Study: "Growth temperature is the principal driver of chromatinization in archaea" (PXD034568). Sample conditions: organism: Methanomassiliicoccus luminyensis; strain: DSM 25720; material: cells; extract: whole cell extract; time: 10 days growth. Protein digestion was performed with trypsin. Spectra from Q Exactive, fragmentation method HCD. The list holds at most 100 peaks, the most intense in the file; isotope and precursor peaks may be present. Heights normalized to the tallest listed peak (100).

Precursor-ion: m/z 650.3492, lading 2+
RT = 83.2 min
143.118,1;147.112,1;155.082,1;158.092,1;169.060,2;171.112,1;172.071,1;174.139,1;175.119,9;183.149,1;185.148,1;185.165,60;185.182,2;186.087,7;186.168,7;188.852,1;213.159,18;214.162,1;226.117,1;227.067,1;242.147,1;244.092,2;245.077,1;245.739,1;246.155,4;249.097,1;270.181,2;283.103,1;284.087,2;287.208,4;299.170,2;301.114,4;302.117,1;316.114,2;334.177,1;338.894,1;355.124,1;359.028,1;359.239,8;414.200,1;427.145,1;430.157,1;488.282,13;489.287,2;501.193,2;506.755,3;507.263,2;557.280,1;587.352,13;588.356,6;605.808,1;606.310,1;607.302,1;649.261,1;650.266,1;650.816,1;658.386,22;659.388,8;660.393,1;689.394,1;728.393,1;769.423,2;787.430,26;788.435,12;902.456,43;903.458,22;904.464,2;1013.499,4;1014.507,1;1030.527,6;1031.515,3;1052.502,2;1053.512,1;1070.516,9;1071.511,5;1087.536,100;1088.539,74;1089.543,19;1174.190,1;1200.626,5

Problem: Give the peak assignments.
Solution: 175.12 (y1 +R), 246.16 (y2 +A), 359.24 (y3 +L), 488.28 (y4 +E), 587.35 (y5 +V), 658.39 (y6 +A), 787.43 (y7 +E), 902.46 (y8 +D), 1087.54 (y10 +GQ), 1200.63 (y11 +I), 213.16 (b2 +VI), 270.18 (b3 +G), 158.09 (y1-NH3), 769.42 (y7-H2O), 506.76 (y9-H2O²⁺), 1070.52 (y10-NH3), 185.17 (a2), 143.12 (internal IG-CO), 171.11 (internal IG), 186.09 (internal GQ), 227.07 (internal DE-H2O), 244.09 (internal QD), 245.08 (internal DE), 299.17 (internal IGQ), 301.11 (internal GQD), 316.11 (internal DEA), 414.20 (internal IGQD), 430.16 (internal GQDE), 186.17 (a2 iso1), 214.16 (b2 iso1), 302.12 (internal GQD iso1), 489.29 (y4 iso1), 588.36 (y5 iso1), 659.39 (y6 iso1), 660.39 (y6 iso2), 788.44 (y7 iso1), 903.46 (y8 iso1), 904.46 (y8 iso2), 1071.51 (y10-NH3 iso1), 1088.54 (y10 iso1), 1089.54 (y10 iso2)

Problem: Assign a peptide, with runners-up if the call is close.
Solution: VIGQDEAVELAR
Estimated confidence: almost certain
Other candidates: none found

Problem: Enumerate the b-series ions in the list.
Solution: b2 and b3.

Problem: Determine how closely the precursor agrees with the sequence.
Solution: +0.6 ppm, based on a calculated m/z of 650.3488.

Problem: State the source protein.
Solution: LonB like ATP-ase no protease domain protein (MMINT_11660, R9TAR8, Methanomassiliicoccus intestinalis), residues 32 to 43.